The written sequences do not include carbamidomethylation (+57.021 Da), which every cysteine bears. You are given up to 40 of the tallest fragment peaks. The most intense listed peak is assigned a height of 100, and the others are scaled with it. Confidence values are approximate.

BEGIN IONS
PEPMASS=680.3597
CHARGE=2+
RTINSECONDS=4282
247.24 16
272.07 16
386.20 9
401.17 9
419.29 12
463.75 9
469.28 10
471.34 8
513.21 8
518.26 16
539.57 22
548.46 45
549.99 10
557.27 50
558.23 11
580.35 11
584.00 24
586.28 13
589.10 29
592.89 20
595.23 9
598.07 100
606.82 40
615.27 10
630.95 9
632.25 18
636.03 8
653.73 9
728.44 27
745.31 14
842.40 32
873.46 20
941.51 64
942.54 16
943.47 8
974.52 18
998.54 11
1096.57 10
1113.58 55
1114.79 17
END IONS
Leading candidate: GLNTTKLNVGDVE, 0.99
Theoretical neutral mass: 1358.7042 Da; Error: +0.5 ppm; Explained intensity: 62%; Bond coverage: 10 of 12; Organism: Schizosaccharomyces pombe; Stretches of unproven order: G1-L2, N3-T4
Fragment assignments: 247.24 -> y2 | 419.29 -> y4 | 518.26 -> y5 | 632.25 -> y6 | 745.31 -> y7 | 873.46 -> y8 | 974.52 -> y9 | 595.23 -> y11 2+ | 386.20 -> b4 | 728.44 -> b7 | 842.40 -> b8 | 941.51 -> b9 | 471.34 -> b9 2+ | 998.54 -> b10 | 1113.58 -> b11 | 557.27 -> b11 2+ | 606.82 -> b12 2+ | 401.17 -> y4-H2O | 469.28 -> b5-H2O | 1096.57 -> b11-NH3 | 548.46 -> b11-H2O 2+ | 615.27 -> b6 or y6-NH3 | 942.54 -> b9 13C

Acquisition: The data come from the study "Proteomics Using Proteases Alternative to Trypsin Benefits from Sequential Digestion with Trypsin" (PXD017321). Source organism: Schizosaccharomyces pombe OY26. Instrument: LTQ Orbitrap Elite (fragmentation by CID). Fragment m/z values are accurate only to about 0.5.